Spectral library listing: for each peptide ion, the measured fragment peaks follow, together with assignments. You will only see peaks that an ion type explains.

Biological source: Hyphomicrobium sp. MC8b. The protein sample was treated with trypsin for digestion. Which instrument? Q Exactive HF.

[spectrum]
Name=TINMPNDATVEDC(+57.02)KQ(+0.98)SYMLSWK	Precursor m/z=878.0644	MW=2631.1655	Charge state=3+
    187.144:10000 a2
    200.139:415 internal IN-CO
    201.124:332 internal TV
    212.104:941 internal PN
    215.139:3772 b2
    228.135:897 internal IN
    327.130:2830 internal PND
    329.182:3477 b3
    330.166:1190 internal TVE
    333.191:1306 y2
    398.167:1139 internal PNDA
    420.225:2224 y3
    499.217:322 internal PNDAT
    533.306:362 y4
    664.354:349 y5
    827.404:385 y6
    914.438:1103 y7
    1025.478:530 y8-H2O
    1043.476:500 y8
    1086.996:878 y18^2
    1331.605:1237 y10
    1446.629:440 y11
    1575.680:1085 y12
    1775.781:386 y14
Confidence in the match: 99%